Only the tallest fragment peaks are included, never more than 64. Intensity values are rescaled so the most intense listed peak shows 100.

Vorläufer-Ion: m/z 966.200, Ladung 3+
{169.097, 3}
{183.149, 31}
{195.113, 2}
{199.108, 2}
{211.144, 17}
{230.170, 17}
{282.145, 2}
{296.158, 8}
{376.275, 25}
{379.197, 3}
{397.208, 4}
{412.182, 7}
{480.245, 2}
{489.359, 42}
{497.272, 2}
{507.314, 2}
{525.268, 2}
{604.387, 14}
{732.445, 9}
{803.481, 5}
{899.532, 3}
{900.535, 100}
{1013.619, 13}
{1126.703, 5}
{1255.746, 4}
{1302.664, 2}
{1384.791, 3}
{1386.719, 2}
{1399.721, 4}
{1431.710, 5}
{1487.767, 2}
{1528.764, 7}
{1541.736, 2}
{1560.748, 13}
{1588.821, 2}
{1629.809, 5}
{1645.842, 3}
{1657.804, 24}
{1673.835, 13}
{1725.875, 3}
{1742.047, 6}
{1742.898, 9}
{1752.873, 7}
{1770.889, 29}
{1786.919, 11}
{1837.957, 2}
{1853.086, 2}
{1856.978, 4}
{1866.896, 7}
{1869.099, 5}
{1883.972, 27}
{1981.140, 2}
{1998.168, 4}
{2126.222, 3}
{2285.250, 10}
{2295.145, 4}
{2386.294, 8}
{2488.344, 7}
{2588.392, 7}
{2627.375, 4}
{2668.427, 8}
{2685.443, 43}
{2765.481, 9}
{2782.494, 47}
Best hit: LPPTTTC(cam)QQQK(tmt)EELLPAQDIK(tmt)
Estimated confidence: 99%
Modifications: carbamidomethylation on C7, a TMT 6/10/11-plex tag on K11 and a TMT 6/10/11-plex tag on K21
Explained intensity: 63%
Bonds covered: 15 of 20
Protein: Complement factor B (CFB, P00751)
Protein positions: 609-629
Protein's organism: Homo sapiens
Stretches of unproven order: L1-P2, P3-T4, T5-C7
Ion assignments: 169.097 = internal PA | 183.149 = a2 | 195.113 = internal PP | 199.108 = internal PT | 211.144 = b2 | 230.170 = intact tag | 296.158 = internal PPT | 376.275 = y1 | 397.208 = internal PPTT | 412.182 = internal PAQD | 489.359 = y2 | 507.314 = y7(2+) | 525.268 = internal PAQDI | 604.387 = y3 | 732.445 = y4 | 803.481 = y5 | 900.535 = y6 | 1013.619 = y7 | 1126.703 = y8 | 1255.746 = y9 | 1384.791 = y10 | 1742.047 = y11 | 1742.898 = a13 | 1752.873 = b13-H2O | 1770.889 = b13 | 1853.086 = y12-NH3 | 1883.972 = b14 | 1981.140 = y13-NH3 | 1998.168 = y13 | 2126.222 = y14 | 2488.344 = y17 | 2668.427 = y19-H2O | 2765.481 = y20-H2O

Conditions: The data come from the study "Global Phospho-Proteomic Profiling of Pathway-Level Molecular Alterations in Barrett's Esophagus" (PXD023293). The sample is from Homo sapiens. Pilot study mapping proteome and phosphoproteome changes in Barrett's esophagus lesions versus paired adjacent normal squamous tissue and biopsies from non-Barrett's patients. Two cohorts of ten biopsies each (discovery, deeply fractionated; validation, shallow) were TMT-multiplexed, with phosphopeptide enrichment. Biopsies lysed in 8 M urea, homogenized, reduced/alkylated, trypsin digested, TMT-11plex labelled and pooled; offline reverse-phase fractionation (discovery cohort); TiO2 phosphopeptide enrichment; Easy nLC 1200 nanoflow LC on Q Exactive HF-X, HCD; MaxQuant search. Experimental condition: material: esophageal biopsy; multiplexed: Barrett's esophagus, paired adjacent normal and non-Barrett's control biopsies. Proteolysis: trypsin. MS used: Q Exactive HF-X. Processing: isotope clusters collapsed and converted to charge 1; other peaks left as measured.